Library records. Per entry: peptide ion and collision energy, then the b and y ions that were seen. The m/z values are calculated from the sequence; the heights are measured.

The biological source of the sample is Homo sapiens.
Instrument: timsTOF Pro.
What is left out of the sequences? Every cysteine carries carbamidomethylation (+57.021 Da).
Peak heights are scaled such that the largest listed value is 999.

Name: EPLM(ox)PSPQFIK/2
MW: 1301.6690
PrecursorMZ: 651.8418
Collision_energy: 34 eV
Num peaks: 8
407.265 388 y3
487.222 603 b4
632.377 677 y5
671.307 231 b6
719.409 503 y6
816.461 999 y7
896.418 495 b8
1076.581 438 y9

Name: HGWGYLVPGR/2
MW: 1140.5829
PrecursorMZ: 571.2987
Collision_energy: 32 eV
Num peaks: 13
232.140 804 y2
329.193 981 y3
381.167 716 b3
428.262 716 y4
438.188 495 b4
541.346 495 y5
601.252 398 b5
704.409 804 y6
714.336 539 b6
761.430 999 y7
813.404 672 b7
947.510 486 y8
1004.531 433 y9

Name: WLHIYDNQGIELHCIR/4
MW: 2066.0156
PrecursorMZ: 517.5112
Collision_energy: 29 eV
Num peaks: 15
349.692 626 y5 2+
357.192 449 b5 2+
414.213 533 y6 2+
437.230 491 b3
448.234 838 y3
470.755 999 y7 2+
499.266 474 y8 2+
550.314 483 b4
563.295 804 y9 2+
585.293 821 y4
698.377 372 y5
810.402 440 b13 2+
827.419 474 y6
828.404 652 b6
997.525 102 y8

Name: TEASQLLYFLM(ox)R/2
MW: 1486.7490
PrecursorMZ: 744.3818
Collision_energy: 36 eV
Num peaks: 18
231.098 292 b2
302.135 91 b3
322.154 297 y2
389.167 251 b4
435.238 196 y3
517.225 137 b5
582.307 999 y4
630.309 283 b6
743.393 297 b7
745.370 324 y5
858.454 520 y6
906.457 59 b8
971.538 269 y7
1053.525 110 b9
1099.597 178 y8
1186.629 110 y9
1257.666 46 y10
1313.645 110 b11

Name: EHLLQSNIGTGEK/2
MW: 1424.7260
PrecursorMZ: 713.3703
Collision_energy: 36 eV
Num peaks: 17
267.109 935 b2
333.177 135 y3
380.193 864 b3
434.225 512 y4
491.246 737 y5
493.277 653 b4
604.330 237 y6
621.336 461 b5
708.367 698 b6
718.373 493 y7
805.405 698 y8
822.410 141 b7
933.464 333 y9
935.495 135 b8
1046.548 999 y10
1093.564 359 b10
1159.632 378 y11

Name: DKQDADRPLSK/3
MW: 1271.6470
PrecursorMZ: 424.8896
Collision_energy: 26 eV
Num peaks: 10
337.143 565 b6 2+
347.229 760 y3
515.270 749 y9 2+
520.262 739 b9 2+
558.252 999 b5
600.383 369 y5
715.410 271 y6
786.447 771 y7
901.474 250 y8
1029.532 619 y9

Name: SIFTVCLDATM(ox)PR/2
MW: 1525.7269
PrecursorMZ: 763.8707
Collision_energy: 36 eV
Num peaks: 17
272.172 817 y2
348.192 752 b3
419.207 763 y3
449.239 999 b4
520.255 730 y4
548.308 247 b5
591.292 569 y5
706.319 978 y6
708.339 419 b6
819.403 462 y7
821.423 215 b7
936.450 301 b8
979.434 784 y8
1007.487 559 b9
1078.502 537 y9
1179.550 118 y10
1326.618 236 y11

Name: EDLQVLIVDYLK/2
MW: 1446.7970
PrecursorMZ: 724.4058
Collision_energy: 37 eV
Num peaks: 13
245.077 999 b2
358.161 291 b3
423.260 475 y3
486.219 724 b4
538.287 583 y4
585.288 383 b5
637.356 749 y5
698.372 441 b6
750.440 907 y6
863.524 682 y7
962.592 475 y8
1090.651 325 y9
1203.735 92 y10

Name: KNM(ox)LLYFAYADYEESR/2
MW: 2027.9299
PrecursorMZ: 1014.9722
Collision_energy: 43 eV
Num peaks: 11
262.151 353 y2
391.194 553 y3
503.265 476 b4
616.349 999 b5
683.299 492 y5
779.412 830 b6
869.364 907 y7
926.480 707 b7
997.518 384 b8
1103.464 430 y9
1413.596 707 y11

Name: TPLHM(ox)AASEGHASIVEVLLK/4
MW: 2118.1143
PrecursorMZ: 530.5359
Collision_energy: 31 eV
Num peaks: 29
225.129 830 b4 2+
260.197 839 y2
298.647 963 b5 2+
334.165 606 b6 2+
373.281 553 y3
413.200 624 b8 2+
449.251 865 b4
472.349 999 y4
506.232 589 b10 2+
554.840 945 y10 2+
574.761 357 b11 2+
583.351 669 y11 2+
601.392 455 y5
610.280 562 b12 2+
653.796 642 b13 2+
667.323 740 b6
691.388 518 y13 2+
700.460 767 y6
726.906 865 y14 2+
738.360 714 b7
759.872 660 b15 2+
762.425 616 y15 2+
813.544 410 y7
824.393 89 b16 2+
835.943 437 y16 2+
900.576 642 y8
971.614 384 y9
1011.456 98 b10
1381.769 196 y13